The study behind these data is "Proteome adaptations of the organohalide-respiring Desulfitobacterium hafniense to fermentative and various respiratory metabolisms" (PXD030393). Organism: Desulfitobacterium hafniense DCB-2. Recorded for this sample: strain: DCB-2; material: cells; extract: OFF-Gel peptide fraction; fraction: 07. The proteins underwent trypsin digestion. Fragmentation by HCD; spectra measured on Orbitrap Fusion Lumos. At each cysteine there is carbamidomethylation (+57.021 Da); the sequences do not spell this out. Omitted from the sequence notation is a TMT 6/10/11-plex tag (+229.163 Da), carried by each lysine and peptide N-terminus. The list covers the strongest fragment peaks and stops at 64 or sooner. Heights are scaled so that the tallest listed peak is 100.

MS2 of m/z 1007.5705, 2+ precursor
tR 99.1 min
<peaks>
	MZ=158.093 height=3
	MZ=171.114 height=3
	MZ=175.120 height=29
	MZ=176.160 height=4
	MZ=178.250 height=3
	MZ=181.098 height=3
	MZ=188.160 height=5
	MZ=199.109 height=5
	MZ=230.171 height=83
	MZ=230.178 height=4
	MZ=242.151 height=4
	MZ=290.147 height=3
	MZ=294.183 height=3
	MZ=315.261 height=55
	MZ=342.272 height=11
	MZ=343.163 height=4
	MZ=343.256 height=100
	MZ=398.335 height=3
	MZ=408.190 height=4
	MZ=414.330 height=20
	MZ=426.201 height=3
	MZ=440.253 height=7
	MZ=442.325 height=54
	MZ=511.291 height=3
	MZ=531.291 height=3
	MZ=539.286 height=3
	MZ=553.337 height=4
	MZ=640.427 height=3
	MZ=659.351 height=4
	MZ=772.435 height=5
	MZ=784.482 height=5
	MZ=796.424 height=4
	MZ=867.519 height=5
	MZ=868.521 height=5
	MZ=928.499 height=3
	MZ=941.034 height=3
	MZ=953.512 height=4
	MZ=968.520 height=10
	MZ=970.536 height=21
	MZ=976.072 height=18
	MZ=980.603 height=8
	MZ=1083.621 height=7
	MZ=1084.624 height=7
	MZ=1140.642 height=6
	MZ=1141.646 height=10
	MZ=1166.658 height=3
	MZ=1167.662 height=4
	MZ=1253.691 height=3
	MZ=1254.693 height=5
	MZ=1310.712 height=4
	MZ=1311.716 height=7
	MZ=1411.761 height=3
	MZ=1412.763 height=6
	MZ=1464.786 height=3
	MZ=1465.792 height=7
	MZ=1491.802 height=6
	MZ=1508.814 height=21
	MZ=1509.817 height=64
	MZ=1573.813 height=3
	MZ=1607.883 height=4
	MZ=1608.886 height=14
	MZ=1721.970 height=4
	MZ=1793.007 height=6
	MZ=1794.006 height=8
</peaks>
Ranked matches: {"LVPTGSM[Oxidation]LPTIQLQDR": 0.50, "IVPTGSM[Oxidation]LPTIQLQDR": 0.50}
Leucine and isoleucine cannot be told apart here.
Annotation (first sequence):
* 158.09 = y(1)-NH3+
* 171.11 = internal PT-CO
* 175.12 = y(1)+
* 181.10 = internal PT-H2O
* 199.11 = internal PT
* 230.17 = cleaved tag
* 242.15 = internal IQ
* 290.15 = y(2)+
* 315.26 = a(1)+
* 343.16 = internal PTGS
* 343.26 = b(1)+
* 414.33 = a(2)+
* 440.25 = internal PTIQ
* 442.33 = b(2)+
* 531.29 = y(4)+
* 553.34 = internal PTIQL
* 640.43 = b(4)+
* 659.35 = y(5)+
* 772.44 = y(6)+
* 784.48 = b(6)+
* 867.52 = b(7)-CH4SO+
* 868.52 = b(7)-CH4SO+ isotope
* 953.51 = y(8)-NH3+
* 970.54 = y(8)+
* 980.60 = b(8)-CH4SO+
* 1083.62 = y(9)+
* 1084.62 = y(9)+ isotope
* 1141.65 = b(9)+
* 1166.66 = y(10)-CH4SO+
* 1167.66 = y(10)-CH4SO+ isotope
* 1253.69 = y(11)-CH4SO+
* 1310.71 = y(12)-CH4SO+
* 1411.76 = y(13)-CH4SO+
* 1508.81 = y(14)-CH4SO+
* 1607.88 = y(15)-CH4SO+